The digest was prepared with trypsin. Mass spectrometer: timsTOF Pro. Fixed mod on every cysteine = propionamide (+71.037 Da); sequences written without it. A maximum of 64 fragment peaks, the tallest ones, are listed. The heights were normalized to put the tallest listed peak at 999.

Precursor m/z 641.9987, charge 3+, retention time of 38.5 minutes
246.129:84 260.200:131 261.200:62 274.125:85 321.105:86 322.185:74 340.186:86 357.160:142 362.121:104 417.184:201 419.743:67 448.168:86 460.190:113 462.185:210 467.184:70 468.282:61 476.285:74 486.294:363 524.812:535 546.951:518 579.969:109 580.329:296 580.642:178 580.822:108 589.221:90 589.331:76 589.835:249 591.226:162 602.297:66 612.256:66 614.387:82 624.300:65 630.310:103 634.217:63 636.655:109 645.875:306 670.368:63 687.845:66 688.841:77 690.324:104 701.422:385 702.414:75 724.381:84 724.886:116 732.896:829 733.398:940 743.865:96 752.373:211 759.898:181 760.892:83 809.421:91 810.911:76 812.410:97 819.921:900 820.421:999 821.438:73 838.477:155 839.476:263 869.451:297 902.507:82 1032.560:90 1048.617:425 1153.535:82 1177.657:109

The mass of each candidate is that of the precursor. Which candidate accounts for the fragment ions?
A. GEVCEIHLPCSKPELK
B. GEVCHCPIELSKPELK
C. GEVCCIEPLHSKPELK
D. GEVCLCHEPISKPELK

Candidate C: GEVCCIEPLHSKPELK. The b and y ions that match come to 9 for A, 8 for B, 16 for C and 10 for D.

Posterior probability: 99%
Interpreted peaks:
m/z 260.200: y2+
m/z 340.186: int(IEP)
m/z 417.184: int(CIE)
m/z 419.743: y7++
m/z 448.168: int(VCC)
m/z 460.190: b4+
m/z 462.185: int(CCI)
m/z 468.282: y4-H2O+
m/z 476.285: y8++
m/z 486.294: y4+
m/z 524.812: y9++
m/z 546.951: y13+++
m/z 579.969: y14+++
m/z 580.329: y10-H2O++
m/z 580.822: y10-NH3++
m/z 589.331: y10++
m/z 591.226: int(CCIE)
m/z 614.387: y5+
m/z 645.875: y11++
m/z 701.422: y6+
m/z 724.381: y12-NH3++
m/z 724.886: y12-NH3++ isotope
m/z 732.896: y12++
m/z 733.398: y12++ isotope
m/z 810.911: y13-H2O++
m/z 819.921: y13++
m/z 820.421: y13++ isotope
m/z 838.477: y7+
m/z 869.451: y14++
m/z 1048.617: y9+
m/z 1177.657: y10+